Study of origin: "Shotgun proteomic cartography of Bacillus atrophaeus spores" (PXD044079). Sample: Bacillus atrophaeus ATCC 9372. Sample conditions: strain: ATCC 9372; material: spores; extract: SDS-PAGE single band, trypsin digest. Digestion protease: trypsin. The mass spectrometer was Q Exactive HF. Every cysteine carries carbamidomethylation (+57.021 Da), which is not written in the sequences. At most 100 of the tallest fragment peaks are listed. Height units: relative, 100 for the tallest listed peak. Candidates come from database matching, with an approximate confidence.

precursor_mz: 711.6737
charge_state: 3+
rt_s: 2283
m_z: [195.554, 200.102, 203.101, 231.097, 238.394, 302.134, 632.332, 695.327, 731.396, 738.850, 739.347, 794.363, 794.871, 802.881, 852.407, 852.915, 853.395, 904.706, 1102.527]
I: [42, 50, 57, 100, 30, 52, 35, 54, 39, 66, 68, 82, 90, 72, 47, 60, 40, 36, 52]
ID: TEAQVQSTGEAGQDVAKEER
Match probability: 0.90
Lower-ranked matches: none close
Molecular formula: C85H141N27O37
Theoretical neutral mass: 2131.9982 Da
Error: +0.5 ppm
Share of listed intensity explained: 86%
Bond coverage: 9 of 19
Protein: Dihydrolipoamide acetyltransferase component of pyruvate dehydrogenase complex (BATR1942_05070, A0ABM5LW19)
Neutral mass: 2131.999 Da
Identified fragments:
200.102 int AQ
203.101 a2
231.097 b2
302.134 b3
632.332 y5
695.327 y13++
731.396 y6
738.850 y14++
739.347 y14++ M+1
794.363 y15-NH3++
794.871 y15-NH3++ M+1
802.881 y15++
852.407 y16++
852.915 y16++ M+1
1102.527 y10